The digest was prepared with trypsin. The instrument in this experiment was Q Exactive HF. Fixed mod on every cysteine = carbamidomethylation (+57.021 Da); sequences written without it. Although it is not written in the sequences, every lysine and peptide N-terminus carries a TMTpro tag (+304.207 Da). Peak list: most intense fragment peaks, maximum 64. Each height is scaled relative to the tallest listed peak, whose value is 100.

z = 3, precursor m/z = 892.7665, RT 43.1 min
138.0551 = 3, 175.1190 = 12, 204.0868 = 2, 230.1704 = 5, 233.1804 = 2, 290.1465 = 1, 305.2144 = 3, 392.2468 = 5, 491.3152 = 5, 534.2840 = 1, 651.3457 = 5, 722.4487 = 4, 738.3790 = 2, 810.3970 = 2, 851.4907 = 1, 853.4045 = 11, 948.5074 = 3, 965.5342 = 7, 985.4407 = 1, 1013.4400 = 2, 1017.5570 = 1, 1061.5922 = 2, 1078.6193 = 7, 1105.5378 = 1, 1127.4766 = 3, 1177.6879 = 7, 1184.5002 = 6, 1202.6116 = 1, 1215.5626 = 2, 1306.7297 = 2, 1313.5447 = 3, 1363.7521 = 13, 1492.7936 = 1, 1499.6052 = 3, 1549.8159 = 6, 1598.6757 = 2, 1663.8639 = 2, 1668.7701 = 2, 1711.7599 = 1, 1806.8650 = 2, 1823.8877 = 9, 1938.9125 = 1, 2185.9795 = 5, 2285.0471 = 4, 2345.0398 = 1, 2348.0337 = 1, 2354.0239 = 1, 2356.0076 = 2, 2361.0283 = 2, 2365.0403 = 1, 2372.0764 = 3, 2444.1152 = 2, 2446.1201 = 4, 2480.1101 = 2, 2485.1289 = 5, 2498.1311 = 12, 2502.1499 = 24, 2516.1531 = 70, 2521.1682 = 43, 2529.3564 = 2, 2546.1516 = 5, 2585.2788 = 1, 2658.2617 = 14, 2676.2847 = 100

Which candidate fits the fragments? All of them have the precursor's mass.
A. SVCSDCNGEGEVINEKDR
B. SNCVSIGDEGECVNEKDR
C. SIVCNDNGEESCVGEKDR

Which one? A, SVCSDCNGEGEVINEKDR.

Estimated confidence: secure
Peak labels:
ion	m/z
y1	175.1190
y2	290.1465
cleaved tag	305.2144
b1	392.2468
b2	491.3152
b3	651.3457
y3	722.4487
b4	738.3790
y4	851.4907
b5	853.4045
y5-NH3	948.5074
y5	965.5342
a6	985.4407
b6	1013.4400
y6-NH3	1061.5922
y6	1078.6193
b7	1127.4766
y7	1177.6879
b8	1184.5002
y8	1306.7297
b9	1313.5447
y9	1363.7521
y10	1492.7936
b11	1499.6052
y11	1549.8159
b12	1598.6757
y12	1663.8639
b13	1711.7599
y13-NH3	1806.8650
y13	1823.8877
y14	1938.9125
y16	2185.9795
y17	2285.0471
b17-NH3	2485.1289
precursor	2676.2847